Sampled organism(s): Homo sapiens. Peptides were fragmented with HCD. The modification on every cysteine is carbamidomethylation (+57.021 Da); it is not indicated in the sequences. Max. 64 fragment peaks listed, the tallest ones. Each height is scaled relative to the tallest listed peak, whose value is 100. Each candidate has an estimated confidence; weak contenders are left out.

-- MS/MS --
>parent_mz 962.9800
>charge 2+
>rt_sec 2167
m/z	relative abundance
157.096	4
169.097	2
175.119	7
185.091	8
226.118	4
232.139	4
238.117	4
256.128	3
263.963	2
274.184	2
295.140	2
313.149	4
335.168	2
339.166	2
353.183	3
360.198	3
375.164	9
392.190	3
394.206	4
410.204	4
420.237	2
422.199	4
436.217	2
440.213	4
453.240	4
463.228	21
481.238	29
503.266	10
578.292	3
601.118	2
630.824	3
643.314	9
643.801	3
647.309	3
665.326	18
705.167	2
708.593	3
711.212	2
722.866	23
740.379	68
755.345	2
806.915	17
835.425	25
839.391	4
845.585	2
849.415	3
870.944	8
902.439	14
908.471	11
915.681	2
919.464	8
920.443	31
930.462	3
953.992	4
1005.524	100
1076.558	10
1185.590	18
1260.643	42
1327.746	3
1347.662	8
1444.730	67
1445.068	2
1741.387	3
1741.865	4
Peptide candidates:
* SPAGPAPSPSAPPAPPWQGR - 90%
Modifications: none | Precursor mass error: -7.1 ppm | Bonds covered: 15 of 19 | Observed mass: 1923.945 Da | Order not shown by the fragments: P9-S10, P13-A14, P15-W17
Peak identities: a2 157.096 | internal PA 169.097 | y1 175.119 | b2 185.091 | internal PAG 226.118 | y2 232.139 | b3-H2O 238.117 | b3 256.128 | b4-H2O 295.140 | b4 313.149 | internal PAPS 353.183 | y3 360.198 | b5-H2O 392.190 | internal PAGPA 394.206 | b5 410.204 | internal PSPSA 440.213 | b6-H2O 463.228 | b6 481.238 | b7 578.292 | y12^2 630.824 | b8-H2O 647.309 | b8 665.326 | y14^2 722.866 | y6 740.379 | y16^2 806.915 | y17^2 835.425 | b10 849.415 | y18^2 870.944 | b11-H2O 902.439 | y8 908.471 | y19^2 919.464 | b11 920.443 | prec-H2O^2 953.992 | y9 1005.524 | y10 1076.558 | b14 1185.590 | y12 1260.643 | y13 1347.662 | y14 1444.730